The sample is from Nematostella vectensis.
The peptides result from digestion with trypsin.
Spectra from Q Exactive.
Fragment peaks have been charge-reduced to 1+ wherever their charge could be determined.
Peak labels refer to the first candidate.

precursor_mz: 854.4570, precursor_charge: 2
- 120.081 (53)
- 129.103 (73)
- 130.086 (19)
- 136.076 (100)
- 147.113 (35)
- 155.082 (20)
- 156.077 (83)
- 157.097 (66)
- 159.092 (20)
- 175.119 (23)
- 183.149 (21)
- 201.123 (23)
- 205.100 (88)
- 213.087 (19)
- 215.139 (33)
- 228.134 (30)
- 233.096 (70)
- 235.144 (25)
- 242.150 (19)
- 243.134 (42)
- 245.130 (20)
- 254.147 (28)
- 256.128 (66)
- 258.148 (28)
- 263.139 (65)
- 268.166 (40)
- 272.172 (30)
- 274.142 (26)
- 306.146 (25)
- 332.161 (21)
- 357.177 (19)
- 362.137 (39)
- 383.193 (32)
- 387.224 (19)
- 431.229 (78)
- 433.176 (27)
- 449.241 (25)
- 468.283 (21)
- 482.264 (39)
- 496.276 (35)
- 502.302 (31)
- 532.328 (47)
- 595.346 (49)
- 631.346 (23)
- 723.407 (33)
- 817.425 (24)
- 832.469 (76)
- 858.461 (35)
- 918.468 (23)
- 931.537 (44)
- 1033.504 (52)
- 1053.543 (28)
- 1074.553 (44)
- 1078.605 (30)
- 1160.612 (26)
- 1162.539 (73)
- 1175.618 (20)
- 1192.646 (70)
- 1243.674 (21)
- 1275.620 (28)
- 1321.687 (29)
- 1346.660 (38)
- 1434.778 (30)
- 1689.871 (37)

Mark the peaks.
175.119 -> y1 +R; 272.172 -> y2 +P; 532.328 -> y4 +FL; 832.469 -> y7 +GKD; 931.537 -> y8 +V; 1078.605 -> y9 +F; 1192.646 -> y10 +N; 1321.687 -> y11 +E; 1434.778 -> y12 +L; 274.142 -> b3 +SSV; 387.224 -> b4 +L; 1175.618 -> y10-NH3; 256.128 -> b3-H2O; 357.177 -> int LEN; 120.081 -> imm F

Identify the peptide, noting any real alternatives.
{"SSVLENFVGKDFLPR": 0.99}

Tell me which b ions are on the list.
b3 and b4.

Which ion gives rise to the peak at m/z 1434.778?
Peak m/z 1434.778 -> y12: the last 12 residues (LENFVGKDFLPR), charge 1+.

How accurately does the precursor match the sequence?
The theoretical m/z is 854.4569, which gives an error of +0.2 ppm.

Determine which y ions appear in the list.
y1, y2, y4, y7, y8, y9, y10, y11 and y12.